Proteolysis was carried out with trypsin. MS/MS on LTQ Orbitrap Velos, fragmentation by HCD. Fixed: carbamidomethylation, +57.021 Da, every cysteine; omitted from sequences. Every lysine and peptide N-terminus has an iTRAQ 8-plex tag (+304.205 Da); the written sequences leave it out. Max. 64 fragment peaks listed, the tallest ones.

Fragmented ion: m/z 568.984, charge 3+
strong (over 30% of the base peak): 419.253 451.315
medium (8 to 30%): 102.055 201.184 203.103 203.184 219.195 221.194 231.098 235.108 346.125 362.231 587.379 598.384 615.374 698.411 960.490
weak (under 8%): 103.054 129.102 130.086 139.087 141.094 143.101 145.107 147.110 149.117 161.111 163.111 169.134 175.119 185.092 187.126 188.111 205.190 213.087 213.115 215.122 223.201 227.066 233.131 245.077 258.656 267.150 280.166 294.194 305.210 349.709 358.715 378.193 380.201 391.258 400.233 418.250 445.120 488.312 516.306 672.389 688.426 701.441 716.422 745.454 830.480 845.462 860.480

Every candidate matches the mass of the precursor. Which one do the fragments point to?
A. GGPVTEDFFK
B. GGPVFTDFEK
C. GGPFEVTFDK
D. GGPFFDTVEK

Choice A (GGPVTEDFFK). Ion matches (b and y): 11 for A, 5 for B, 4 for C and 4 for D.

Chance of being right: 99%
Ions assigned: 102.055 Imm-E | 203.103 internal TE-CO | 213.087 internal TE-H2O | 227.066 internal ED-H2O | 231.098 internal TE | 245.077 internal ED | 305.210 whole tag | 346.125 internal TED | 362.231 b1 | 391.258 a2 | 419.253 b2 | 451.315 y1 | 488.312 a3 | 516.306 b3 | 587.379 a4 | 598.384 y2 | 615.374 b4 | 688.426 a5 | 698.411 b5-H2O | 716.422 b5 | 745.454 y3 | 845.462 b6 | 860.480 y4 | 960.490 b7